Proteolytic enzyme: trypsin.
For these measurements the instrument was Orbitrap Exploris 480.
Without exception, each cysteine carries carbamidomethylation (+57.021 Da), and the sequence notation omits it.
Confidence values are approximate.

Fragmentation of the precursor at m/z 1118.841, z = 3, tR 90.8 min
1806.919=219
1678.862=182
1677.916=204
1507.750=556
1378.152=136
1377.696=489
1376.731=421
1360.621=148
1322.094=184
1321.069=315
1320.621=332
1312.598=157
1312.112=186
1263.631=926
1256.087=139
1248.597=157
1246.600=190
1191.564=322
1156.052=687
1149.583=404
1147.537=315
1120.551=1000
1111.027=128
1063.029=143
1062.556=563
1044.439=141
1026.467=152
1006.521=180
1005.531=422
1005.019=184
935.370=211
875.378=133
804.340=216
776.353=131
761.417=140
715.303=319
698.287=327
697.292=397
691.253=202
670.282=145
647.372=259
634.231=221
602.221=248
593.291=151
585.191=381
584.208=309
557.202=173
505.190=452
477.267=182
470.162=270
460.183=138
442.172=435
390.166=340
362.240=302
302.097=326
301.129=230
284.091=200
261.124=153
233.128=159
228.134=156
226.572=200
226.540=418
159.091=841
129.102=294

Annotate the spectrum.
y1-H2O 129.102, Imm-W 159.091, internal NI 228.134, internal PY-CO 233.128, internal PY 261.124, b3-H2O 284.091, internal WN 301.129, b3 302.097, y3 362.240, internal PYE 390.166, b4-H2O 470.162, y4 477.267, internal PYED 505.190, b5-H2O 584.208, b5-NH3 585.191, b5 602.221, internal PYEDE 634.231, y6 647.372, internal PYEDEG 691.253, b6-H2O 697.292, b6-NH3 698.287, b6 715.303, y7 761.417, y9 1005.531, b9 1044.439, y10 1062.556, y21-NH3^2 1147.537, y11 1149.583, y21^2 1156.052, y22^2 1191.564, y12-NH3 1246.600, y23^2 1256.087, y12 1263.631, y24-NH3^2 1312.112, y24^2 1320.621, y13 1376.731, y14 1507.750, y17 1806.919

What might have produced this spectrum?
EGDWNIEEAPYEDEGIMINSGPFNGLDSKK, almost certain

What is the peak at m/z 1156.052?
The peak at m/z 1156.052 is the ion y21^2, which here means the last 21 residues (PYEDEGIMINSGPFNGLDSKK), charge 2+.

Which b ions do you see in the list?
b3, b5, b6 and b9.